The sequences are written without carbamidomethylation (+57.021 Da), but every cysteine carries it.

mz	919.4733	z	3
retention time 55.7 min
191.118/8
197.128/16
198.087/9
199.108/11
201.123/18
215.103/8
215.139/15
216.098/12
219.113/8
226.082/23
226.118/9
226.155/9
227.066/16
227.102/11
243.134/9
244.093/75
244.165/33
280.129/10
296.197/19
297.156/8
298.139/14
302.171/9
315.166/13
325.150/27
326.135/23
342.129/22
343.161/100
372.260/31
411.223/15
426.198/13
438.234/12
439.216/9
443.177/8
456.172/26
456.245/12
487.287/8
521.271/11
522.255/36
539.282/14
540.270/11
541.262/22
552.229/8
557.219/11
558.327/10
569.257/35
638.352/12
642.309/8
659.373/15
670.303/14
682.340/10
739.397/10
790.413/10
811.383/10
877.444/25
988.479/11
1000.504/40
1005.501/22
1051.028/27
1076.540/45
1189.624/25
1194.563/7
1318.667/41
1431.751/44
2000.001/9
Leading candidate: QDVLTVTPEDNIIELAQSMTADKPK
How sure: 99%
Modifications: none; Error: +1.1 ppm; Matched intensity: 81%; Backbone bonds with an ion: 17 of 24; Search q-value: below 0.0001; Protein match: CBS domain-containing protein (VSAL_I2064, B6EHT6); Residues: 80-104; Taxon: Aliivibrio salmonicida; Observed mass: 2755.398 Da; Residues the ladder does not order: Q1-D2, T5-V6, P8-I12, P24-K25
Fragment annotation:
* 197.13 = int(LT-H2O)
* 199.11 = int(TP)
* 201.12 = int(TV)
* 215.10 = int(DV)
* 215.14 = int(LT)
* 216.10 = a2
* 226.08 = b2-H2O
* 226.16 = y2-H2O
* 227.07 = b2-NH3
* 227.10 = int(PE)
* 243.13 = int(IE)
* 244.09 = b2
* 244.17 = y2
* 302.17 = int(TVT)
* 315.17 = a3
* 325.15 = b3-H2O
* 326.14 = b3-NH3
* 342.13 = int(PED)
* 343.16 = b3
* 372.26 = y3
* 438.23 = b4-H2O
* 439.22 = b4-NH3
* 443.18 = int(TPED)
* 456.17 = int(PEDN)
* 456.25 = b4
* 487.29 = y4
* 539.28 = b5-H2O
* 540.27 = b5-NH3
* 558.33 = y5
* 569.26 = int(PEDNI)
* 638.35 = b6-H2O
* 659.37 = y6
* 682.34 = int(PEDNII)
* 739.40 = b7-H2O
* 790.41 = y7
* 877.44 = y8
* 988.48 = y9-NH3
* 1000.50 = y18(2+)
* 1005.50 = y9
* 1051.03 = y19(2+)
* 1076.54 = y10
* 1189.62 = y11
* 1194.56 = b11-H2O
* 1318.67 = y12
* 1431.75 = y13
* 2000.00 = y18

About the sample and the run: The sample comes from Aliivibrio salmonicida LFI1238. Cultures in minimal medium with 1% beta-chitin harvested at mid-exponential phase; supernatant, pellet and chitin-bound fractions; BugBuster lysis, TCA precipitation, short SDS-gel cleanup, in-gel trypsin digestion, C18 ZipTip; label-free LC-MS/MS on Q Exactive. Sample conditions: strain: LFI1238; medium: minimal medium with 1% beta-chitin as sole carbon source; time: mid-exponential phase. The proteins underwent trypsin digestion. Which instrument and fragmentation? Q Exactive and HCD.